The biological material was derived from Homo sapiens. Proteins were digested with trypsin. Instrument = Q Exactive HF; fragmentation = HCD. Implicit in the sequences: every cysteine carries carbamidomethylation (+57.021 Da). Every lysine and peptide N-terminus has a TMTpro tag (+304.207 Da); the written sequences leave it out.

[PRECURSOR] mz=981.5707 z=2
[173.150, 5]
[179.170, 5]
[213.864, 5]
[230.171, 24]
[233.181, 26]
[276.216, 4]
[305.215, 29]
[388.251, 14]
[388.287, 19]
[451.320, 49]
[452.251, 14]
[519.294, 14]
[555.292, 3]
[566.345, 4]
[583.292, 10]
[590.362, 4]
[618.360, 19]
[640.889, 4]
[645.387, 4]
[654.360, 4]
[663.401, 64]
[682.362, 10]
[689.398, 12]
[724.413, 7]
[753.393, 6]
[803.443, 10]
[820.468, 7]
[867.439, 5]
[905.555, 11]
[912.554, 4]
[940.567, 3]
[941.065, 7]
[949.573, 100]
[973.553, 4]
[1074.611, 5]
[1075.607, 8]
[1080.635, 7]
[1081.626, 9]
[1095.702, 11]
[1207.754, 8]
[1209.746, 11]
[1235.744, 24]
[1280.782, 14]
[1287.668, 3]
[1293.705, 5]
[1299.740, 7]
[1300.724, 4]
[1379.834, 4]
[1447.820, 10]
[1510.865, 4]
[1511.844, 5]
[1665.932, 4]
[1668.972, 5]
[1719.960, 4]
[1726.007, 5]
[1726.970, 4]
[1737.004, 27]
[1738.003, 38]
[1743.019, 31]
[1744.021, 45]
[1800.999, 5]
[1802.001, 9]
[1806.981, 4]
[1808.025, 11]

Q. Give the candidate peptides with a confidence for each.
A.
  M(ox)MVANKPDK: 0.98

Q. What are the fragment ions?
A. 305.215 = intact tag, 451.320 = y1, 452.251 = b1, 519.294 = b2-CH4SO, 555.292 = a2, 566.345 = y2, 583.292 = b2, 618.360 = b3-CH4SO, 640.889 = y6++, 645.387 = y3-H2O, 654.360 = a3, 663.401 = y3, 682.362 = b3, 689.398 = b4-CH4SO, 753.393 = b4, 803.443 = b5-CH4SO, 867.439 = b5, 949.573 = p-CH4SO++, 1095.702 = y4, 1209.746 = y5, 1235.744 = b6-CH4SO, 1280.782 = y6, 1299.740 = b6, 1379.834 = y7, 1447.820 = b8-CH4SO